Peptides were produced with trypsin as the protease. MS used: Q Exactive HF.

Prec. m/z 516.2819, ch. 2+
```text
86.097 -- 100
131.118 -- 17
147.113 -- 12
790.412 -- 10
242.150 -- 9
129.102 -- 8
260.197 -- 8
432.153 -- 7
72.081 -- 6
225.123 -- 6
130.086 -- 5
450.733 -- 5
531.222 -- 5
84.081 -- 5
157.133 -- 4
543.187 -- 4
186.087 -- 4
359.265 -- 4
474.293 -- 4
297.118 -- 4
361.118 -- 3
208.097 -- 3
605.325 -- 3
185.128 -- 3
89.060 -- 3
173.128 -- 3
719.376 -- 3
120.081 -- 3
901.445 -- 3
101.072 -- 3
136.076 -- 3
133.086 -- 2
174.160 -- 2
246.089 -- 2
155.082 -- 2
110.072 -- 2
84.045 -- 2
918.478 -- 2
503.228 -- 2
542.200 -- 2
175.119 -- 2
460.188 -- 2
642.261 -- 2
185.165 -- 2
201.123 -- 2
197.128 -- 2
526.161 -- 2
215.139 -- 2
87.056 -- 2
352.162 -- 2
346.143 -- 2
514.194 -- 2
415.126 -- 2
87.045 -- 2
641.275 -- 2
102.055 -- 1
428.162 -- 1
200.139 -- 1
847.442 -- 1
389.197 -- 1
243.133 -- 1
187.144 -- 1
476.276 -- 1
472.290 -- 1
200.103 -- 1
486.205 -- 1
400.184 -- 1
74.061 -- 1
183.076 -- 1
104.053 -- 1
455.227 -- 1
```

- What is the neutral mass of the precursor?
  The expression (m/z − 1.00728) × 2 evaluates to 1030.549 Da.

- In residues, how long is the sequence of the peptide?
  A total of 9 residues.

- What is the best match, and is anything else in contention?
  IQANMDVIK [firm, 99%]

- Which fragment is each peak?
  72.081 V immonium | 84.045 Q-NH3 immonium | 84.081 K-NH3 immonium | 86.097 L/I immonium | 87.056 N immonium | 101.072 Q immonium | 104.053 M immonium | 129.102 y1-H2O | 130.086 y1-NH3 | 147.113 y1 | 186.087 internal-AN | 200.103 internal-QA | 225.123 b2-NH3 | 242.150 b2 | 246.089 internal-NM | 260.197 y2 | 346.143 internal-MDV | 359.265 y3 | 361.118 internal-NMD | 432.153 internal-ANMD | 450.733 y8-H2O++ | 460.188 internal-NMDV | 474.293 y4 | 719.376 y6 | 790.412 y7 | 901.445 y8-NH3 | 918.478 y8

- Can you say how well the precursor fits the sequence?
  theoretical_mz=516.2813; error=+1.1 ppm.